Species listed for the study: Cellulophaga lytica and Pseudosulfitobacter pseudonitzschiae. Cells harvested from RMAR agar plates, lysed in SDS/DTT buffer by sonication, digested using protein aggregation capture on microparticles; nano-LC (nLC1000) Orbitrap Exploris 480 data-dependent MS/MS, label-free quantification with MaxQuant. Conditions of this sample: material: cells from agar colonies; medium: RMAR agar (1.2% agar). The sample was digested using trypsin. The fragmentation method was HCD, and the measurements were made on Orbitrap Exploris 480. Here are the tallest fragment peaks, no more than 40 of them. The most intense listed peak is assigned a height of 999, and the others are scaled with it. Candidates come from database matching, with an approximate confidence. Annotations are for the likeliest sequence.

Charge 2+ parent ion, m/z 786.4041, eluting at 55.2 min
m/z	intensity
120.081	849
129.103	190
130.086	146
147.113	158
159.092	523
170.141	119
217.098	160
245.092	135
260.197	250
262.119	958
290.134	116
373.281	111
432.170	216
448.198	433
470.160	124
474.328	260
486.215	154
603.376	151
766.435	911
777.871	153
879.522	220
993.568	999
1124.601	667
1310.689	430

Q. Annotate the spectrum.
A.
993.568 → y8
262.119 → b2
766.435 → y6
120.081 → imm(F)
1124.601 → y9
159.092 → imm(W)
448.198 → b3
1310.689 → y10
474.328 → y4
260.197 → y2
879.522 → y7
432.170 → int NWM
129.103 → y1-H2O
147.113 → y1
603.376 → y5
130.086 → y1-NH3
245.092 → b2-NH3
373.281 → y3

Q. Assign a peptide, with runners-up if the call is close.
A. {"FNWMNIYETILK": 0.99}

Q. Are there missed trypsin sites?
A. No site was missed.